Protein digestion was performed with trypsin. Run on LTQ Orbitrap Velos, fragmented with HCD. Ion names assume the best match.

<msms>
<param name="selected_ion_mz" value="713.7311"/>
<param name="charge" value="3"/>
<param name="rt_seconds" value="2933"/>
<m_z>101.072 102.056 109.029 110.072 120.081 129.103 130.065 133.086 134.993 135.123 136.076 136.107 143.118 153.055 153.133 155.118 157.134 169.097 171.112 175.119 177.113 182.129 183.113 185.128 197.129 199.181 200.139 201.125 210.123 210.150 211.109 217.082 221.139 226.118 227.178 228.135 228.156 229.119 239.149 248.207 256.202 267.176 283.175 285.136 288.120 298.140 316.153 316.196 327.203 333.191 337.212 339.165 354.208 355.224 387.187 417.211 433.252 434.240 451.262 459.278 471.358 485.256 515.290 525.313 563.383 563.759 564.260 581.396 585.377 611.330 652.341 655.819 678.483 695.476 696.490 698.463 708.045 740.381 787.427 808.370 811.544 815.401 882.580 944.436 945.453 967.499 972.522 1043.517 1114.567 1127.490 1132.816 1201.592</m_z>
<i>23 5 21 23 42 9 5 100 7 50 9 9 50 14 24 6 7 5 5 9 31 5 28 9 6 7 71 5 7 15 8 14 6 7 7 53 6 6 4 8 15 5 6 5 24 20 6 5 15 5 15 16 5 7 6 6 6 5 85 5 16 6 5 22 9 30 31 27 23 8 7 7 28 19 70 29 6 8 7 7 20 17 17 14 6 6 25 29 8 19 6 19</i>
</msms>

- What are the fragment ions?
  153.133 -> y1 +K(+6.02); 267.176 -> y2 +N; 354.208 -> y3 +S; 451.262 -> y4 +P; 585.377 -> y5 +K(+6.02); 698.463 -> y6 +L; 811.544 -> y7 +I; 882.580 -> y8 +A; 228.135 -> b2 +QV; 135.123 -> y1-18; 136.107 -> y1-17; 433.252 -> y4-18; 210.123 -> b2-18; 211.109 -> b2-17; 339.165 -> b3-17; 485.256 -> b4-18; 808.370 -> b7-17; 1127.490 -> b10-17; 563.759 -> b10-18^2+; 655.819 -> b12-18^2+; 101.072 -> a1; 200.139 -> a2; 110.072 -> immonium H; 120.081 -> immonium F; 564.260 -> b10-18^2+ iso1

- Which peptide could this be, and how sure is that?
  QVQFHQGFGDLAILK(+6.02)PSNK(+6.02)
Estimated probability: 0.99

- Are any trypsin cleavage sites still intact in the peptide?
  None were missed.

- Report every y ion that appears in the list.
  y1, y2, y3, y4, y5, y6, y7 and y8.